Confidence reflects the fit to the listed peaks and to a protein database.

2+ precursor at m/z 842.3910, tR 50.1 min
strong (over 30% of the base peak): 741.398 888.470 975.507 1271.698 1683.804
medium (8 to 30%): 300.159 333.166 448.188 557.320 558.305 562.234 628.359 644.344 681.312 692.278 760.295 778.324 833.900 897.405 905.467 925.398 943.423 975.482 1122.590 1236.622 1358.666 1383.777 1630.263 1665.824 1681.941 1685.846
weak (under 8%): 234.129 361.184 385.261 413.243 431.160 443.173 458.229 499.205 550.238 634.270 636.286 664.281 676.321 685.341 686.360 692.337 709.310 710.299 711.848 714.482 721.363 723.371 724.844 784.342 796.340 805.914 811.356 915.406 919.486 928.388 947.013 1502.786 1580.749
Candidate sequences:
- NFADGGFSFPSPVADR 99%
Theoretical neutral mass: 1682.7689 Da; Precursor mass error: -0.9 ppm; Backbone bonds with an ion: 10 of 15; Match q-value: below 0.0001; Observed mass: 1682.767 Da
Labelled peaks:
234.13: a2
333.17: b3
361.18: y3
431.16: b4-NH3
448.19: b4
557.32: y5
562.23: b6
644.34: y6
676.32: y13^2
681.31: a7
692.28: b7-NH3
709.31: b7
711.85: y14^2
723.37: y7-H2O
741.40: y7
778.32: b8-H2O
796.34: b8
833.90: p-NH3^2
888.47: y8
915.41: a9
925.40: b9-H2O
943.42: b9
975.48: y9
1122.59: y10
1236.62: y12
1683.80: p

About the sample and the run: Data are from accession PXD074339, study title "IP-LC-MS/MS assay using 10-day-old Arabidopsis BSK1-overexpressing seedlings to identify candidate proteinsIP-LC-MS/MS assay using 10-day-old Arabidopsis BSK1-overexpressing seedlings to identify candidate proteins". The origin of the sample is Arabidopsis thaliana. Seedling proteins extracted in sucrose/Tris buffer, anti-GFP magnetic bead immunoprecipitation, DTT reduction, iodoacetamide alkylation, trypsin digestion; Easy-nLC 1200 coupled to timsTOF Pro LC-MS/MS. Proteolytic enzyme: trypsin. The spectra come from timsTOF Pro, and fragmentation was by CID.